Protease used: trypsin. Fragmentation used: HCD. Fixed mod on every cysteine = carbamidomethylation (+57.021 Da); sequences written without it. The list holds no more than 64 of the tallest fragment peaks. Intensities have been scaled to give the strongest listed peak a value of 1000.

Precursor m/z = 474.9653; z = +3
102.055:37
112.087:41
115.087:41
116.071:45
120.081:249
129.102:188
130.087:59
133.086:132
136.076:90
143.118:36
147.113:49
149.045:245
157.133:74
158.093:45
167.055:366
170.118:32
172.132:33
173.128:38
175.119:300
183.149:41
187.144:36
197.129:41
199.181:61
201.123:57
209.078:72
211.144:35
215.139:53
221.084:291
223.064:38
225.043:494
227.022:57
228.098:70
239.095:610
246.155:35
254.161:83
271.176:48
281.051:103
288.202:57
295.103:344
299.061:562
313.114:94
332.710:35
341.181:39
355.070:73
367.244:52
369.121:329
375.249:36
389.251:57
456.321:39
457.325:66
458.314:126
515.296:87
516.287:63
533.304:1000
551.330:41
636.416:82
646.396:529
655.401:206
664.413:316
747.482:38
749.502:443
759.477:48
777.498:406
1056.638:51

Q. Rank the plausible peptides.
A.
  IPRPLSLIGSTLR	0.98

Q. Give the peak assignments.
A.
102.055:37 [n/a]
112.087:41 [immonium R-NH3]
115.087:41 [n/a]
116.071:45 [n/a]
120.081:249 [n/a]
129.102:188 [n/a]
130.087:59 [n/a]
133.086:132 [n/a]
136.076:90 [n/a]
143.118:36 [n/a]
147.113:49 [n/a]
149.045:245 [n/a]
157.133:74 [n/a]
158.093:45 [y1-NH3]
167.055:366 [n/a]
170.118:32 [n/a]
172.132:33 [n/a]
173.128:38 [n/a]
175.119:300 [y1]
183.149:41 [a2]
187.144:36 [n/a]
197.129:41 [n/a]
199.181:61 [n/a]
201.123:57 [n/a]
209.078:72 [n/a]
211.144:35 [b2]
215.139:53 [n/a]
221.084:291 [n/a]
223.064:38 [n/a]
225.043:494 [n/a]
227.022:57 [n/a]
228.098:70 [n/a]
239.095:610 [n/a]
246.155:35 [n/a]
254.161:83 [n/a]
271.176:48 [y2-NH3]
281.051:103 [n/a]
288.202:57 [y2]
295.103:344 [n/a]
299.061:562 [n/a]
313.114:94 [n/a]
332.710:35 [b6²⁺]
341.181:39 [n/a]
355.070:73 [n/a]
367.244:52 [b3]
369.121:329 [n/a]
375.249:36 [n/a]
389.251:57 [y3]
456.321:39 [n/a]
457.325:66 [n/a]
458.314:126 [n/a]
515.296:87 [y5-H2O]
516.287:63 [n/a]
533.304:1000 [y5]
551.330:41 [int. PRPLS]
636.416:82 [a6]
646.396:529 [y6]
655.401:206 [y12²⁺]
664.413:316 [b6]
747.482:38 [n/a]
749.502:443 [a7]
759.477:48 [y7]
777.498:406 [b7]
1056.638:51 [y10]